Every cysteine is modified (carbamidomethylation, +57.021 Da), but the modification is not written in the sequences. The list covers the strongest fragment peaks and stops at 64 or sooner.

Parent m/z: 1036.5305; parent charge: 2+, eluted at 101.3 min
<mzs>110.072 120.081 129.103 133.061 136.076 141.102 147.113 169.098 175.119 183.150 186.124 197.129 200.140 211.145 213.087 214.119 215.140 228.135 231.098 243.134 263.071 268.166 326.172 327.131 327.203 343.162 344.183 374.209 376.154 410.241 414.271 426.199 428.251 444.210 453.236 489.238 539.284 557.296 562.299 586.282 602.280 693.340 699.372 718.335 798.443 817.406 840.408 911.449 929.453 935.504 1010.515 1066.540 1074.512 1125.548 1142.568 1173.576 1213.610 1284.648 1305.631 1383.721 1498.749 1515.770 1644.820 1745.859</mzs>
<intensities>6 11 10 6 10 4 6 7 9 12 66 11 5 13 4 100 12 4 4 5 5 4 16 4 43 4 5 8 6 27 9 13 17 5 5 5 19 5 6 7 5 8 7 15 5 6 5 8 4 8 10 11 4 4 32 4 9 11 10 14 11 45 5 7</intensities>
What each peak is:
| m/z | ion |
|---|---|
| 110.072 | immonium H |
| 120.081 | immonium F |
| 133.061 | y1 |
| 136.076 | immonium Y |
| 183.150 | internal PI-CO |
| 186.124 | a2 |
| 197.129 | internal IT-H2O |
| 211.145 | internal PI |
| 213.087 | internal TE-H2O |
| 214.119 | b2 |
| 215.140 | internal IT |
| 231.098 | internal TE |
| 326.172 | internal PEV |
| 327.203 | b3 |
| 344.183 | internal ITE |
| 374.209 | internal PIY |
| 410.241 | b4-H2O |
| 428.251 | b4 |
| 489.238 | internal YPEV |
| 539.284 | b5-H2O |
| 557.296 | b5 |
| 562.299 | internal PEVVH |
| 693.340 | internal PEVVHM |
| 699.372 | internal PIYPEV |
| 718.335 | y6 |
| 817.406 | y7 |
| 1010.515 | b9-NH3 |
| 1125.548 | y10-NH3 |
| 1142.568 | y10 |
| 1305.631 | y11 |
| 1498.749 | y13-NH3 |
| 1515.770 | y13 |
| 1644.820 | y14 |
| 1745.859 | y15 |
Best hit: NVITEPIYPEVVHMFAVN, near certain, 99%
Modifications: none | Molecular formula: C96H146N22O27S | Theoretical neutral mass: 2071.0448 Da | Precursor mass error: +0.8 ppm | Bond coverage: 9 of 17 | Species: Homo sapiens

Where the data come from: The material is from Homo sapiens. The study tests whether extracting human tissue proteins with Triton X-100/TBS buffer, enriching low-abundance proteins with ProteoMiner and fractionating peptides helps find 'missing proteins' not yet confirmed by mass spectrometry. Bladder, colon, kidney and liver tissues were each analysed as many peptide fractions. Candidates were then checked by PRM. Experimental condition: material: bladder tissue; method: LC-MS/MS, Q Exactive HF. Ions fragmented via HCD.